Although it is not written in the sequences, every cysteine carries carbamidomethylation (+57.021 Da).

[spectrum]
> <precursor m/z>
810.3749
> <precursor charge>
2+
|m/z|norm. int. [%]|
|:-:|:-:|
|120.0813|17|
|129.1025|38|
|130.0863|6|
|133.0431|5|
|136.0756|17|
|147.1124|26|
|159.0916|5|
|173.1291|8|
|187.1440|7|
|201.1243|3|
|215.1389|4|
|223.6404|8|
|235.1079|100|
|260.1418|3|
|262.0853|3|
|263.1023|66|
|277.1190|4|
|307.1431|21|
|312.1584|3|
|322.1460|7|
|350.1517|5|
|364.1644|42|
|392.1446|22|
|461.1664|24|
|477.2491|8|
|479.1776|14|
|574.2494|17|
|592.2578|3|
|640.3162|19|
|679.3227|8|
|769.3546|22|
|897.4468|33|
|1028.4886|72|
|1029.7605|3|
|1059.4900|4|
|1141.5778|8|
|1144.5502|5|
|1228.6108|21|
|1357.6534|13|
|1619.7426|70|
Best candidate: DFESLMKEYLGCK
Confidence: 0.99
PTMs: only the fixed ones
Chemical formula: C71H110N16O23S2
Error: -1.2 ppm
Backbone bonds with an ion: 11 of 12
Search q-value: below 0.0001
Source protein: Putative PLP-dependent glutamine-scyllo-inositol transaminase (NVIE_023850, A0A060HT36)
Position in protein: 39-51
Measured neutral mass: 1618.735 Da
Peaks accounted for: [(120.0813, "F immonium"), (129.1025, "y1-H2O"), (130.0863, "y1-NH3"), (133.0431, "C(cam) immonium"), (136.0756, "Y immonium"), (147.1124, "y1"), (173.1291, "int SL-CO"), (201.1243, "int SL"), (235.1079, "a2"), (260.1418, "int MK"), (263.1023, "b2"), (277.1190, "int FE"), (307.1431, "y2"), (364.1644, "y3"), (392.1446, "b3"), (461.1664, "b4-H2O"), (477.2491, "y4"), (479.1776, "b4"), (574.2494, "b5-H2O"), (592.2578, "b5"), (640.3162, "y5"), (679.3227, "y11²⁺"), (769.3546, "y6"), (897.4468, "y7"), (1028.4886, "y8"), (1141.5778, "y9"), (1228.6108, "y10"), (1357.6534, "y11"), (1619.7426, "prec")]

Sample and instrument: Organism of origin: Nitrososphaera viennensis EN76. Recorded for this sample: strain: EN76; material: cells; treatment: copper limitation (TETA chelator); time: 13 days; extract: TRIzol protein extract. The proteins underwent trypsin digestion. MS used: Q Exactive Plus. Fragment m/z values are singly charged equivalents where a charge could be assigned, and as recorded otherwise.